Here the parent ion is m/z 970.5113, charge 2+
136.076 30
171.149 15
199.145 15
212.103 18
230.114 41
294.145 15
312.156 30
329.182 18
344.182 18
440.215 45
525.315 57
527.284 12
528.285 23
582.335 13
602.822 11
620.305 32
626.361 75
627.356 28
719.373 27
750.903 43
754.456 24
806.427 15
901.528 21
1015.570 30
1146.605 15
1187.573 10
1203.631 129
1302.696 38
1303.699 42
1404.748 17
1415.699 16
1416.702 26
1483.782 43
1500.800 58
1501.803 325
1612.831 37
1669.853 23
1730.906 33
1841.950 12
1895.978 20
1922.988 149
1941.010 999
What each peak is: 525.32 = y5, 626.36 = y6, 754.46 = y7, 901.53 = y8, 1015.57 = y9, 1146.61 = y10, 1203.63 = y11, 1302.70 = y12, 1500.80 = y14, 750.90 = y14^2, 312.16 = b3, 440.22 = b4, 1415.70 = b13, 1483.78 = y14-NH3, 806.43 = y15-NH3^2, 294.15 = b3-H2O, 620.31 = b6-H2O, 719.37 = b7-H2O, 329.18 = internal VTQ, 1303.70 = y12 iso1, 1416.70 = b13 iso1
ID: (-17.03)-QVTQPTVGMNFKTPRGPV, confident
Calculated mass: 1938.9986 Da
Mass error: +4.9 ppm
Explained intensity: 30%
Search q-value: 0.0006
From protein: Small ribosomal subunit protein eS17 (RPS17, P08708)
Protein positions: 118-135
Taxon: Homo sapiens
Observed mass: 1939.008 Da
Order taken from the database: Q1-T3, P5-T6, P14-V18

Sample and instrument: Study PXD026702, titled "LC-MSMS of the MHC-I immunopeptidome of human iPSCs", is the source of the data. Biological source: Homo sapiens. Conditions of this sample: strain: Fibro-iPSC; material: cells; treatment: untreated; extract: MHC class I immunoprecipitation (W6/32). Protease: none. The mass spectrometer was Q Exactive HF.